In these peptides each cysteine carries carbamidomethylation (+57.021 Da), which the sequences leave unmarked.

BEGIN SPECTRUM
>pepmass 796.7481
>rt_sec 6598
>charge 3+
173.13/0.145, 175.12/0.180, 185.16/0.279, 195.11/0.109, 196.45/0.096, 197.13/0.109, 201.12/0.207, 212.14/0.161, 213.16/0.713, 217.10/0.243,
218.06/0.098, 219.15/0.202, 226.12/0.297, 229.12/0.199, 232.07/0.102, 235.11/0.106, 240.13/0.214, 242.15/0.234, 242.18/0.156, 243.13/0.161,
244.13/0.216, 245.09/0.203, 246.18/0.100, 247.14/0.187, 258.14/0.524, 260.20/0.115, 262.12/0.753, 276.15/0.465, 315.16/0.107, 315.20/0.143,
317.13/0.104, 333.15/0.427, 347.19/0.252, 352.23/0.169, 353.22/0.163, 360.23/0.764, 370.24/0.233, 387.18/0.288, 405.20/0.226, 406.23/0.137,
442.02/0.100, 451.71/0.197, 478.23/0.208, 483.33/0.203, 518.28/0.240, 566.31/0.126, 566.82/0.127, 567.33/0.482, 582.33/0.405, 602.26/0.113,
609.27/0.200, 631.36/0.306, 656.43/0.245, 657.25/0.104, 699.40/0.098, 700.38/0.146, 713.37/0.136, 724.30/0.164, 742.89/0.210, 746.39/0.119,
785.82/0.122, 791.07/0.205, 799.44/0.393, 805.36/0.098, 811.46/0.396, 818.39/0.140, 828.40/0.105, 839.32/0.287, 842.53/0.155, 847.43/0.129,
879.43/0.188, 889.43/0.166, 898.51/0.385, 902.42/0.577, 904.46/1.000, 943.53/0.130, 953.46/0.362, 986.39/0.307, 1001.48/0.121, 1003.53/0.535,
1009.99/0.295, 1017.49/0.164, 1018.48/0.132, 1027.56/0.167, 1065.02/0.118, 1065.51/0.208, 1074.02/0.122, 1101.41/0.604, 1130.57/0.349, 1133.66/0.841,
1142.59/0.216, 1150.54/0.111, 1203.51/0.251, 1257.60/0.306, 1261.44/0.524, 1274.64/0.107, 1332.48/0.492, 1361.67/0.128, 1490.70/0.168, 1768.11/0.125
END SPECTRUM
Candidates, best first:
#1 KLQIGCVVEDDKVGTDILEEK | near certain
Modified residues: only the fixed ones; Error: -1.2 ppm; Matched intensity: 37%; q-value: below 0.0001; Protein match: Elongation factor 1-beta (EEF1B2, A0A671YXD7); Residues: 188-208; Stretches of unproven order: G5-C6, E20-K21
Identified fragments:
- 276.15: y2+
- 405.20: y3+
- 518.28: y4+
- 631.36: y5+
- 746.39: y6+
- 847.43: y7+
- 904.46: y8+
- 1003.53: y9+
- 566.31: y10++
- 1361.67: y12+
- 1490.70: y13+
- 953.46: y17++
- 1009.99: y18++
- 1074.02: y19++
- 1130.57: y20++
- 242.18: b2+
- 370.24: b3+
- 483.33: b4+
- 700.38: b6+
- 799.44: b7+
- 898.51: b8+
- 1027.56: b9+
- 1142.59: b10+
- 1257.60: b11+
- 742.89: b13++
- 879.43: b16++
- 258.14: y2-H2O+
- 387.18: y3-H2O+
- 1001.48: y18-NH3++
- 1065.02: y19-H2O++
- 1065.51: y19-NH3++
- 352.23: b3-H2O+
- 353.22: b3-NH3+
- 791.07: precursor-NH3+++
- 317.13: int(GCV)
- 566.82: y10++ isotope
Likely also present: FNACDFDDMMAEK (2+), giving b2+ 262.12, b3+ 333.15, y3+ 347.19, y4+ 478.23, y5+ 609.27, y6+ 724.30, y7+ 839.32, y8+ 986.39, y9+ 1101.41, y10+ 1261.44, y11+ 1332.48

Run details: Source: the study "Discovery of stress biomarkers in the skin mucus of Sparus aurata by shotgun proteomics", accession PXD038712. The sample was sourced from Sparus aurata. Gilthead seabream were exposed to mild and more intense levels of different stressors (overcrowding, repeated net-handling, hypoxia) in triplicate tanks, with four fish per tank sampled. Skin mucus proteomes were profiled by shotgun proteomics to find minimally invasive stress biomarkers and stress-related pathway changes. Sample conditions: material: skin mucus; treatment: repeated net-handling. Digestion enzyme: trypsin. Instrument: Q Exactive.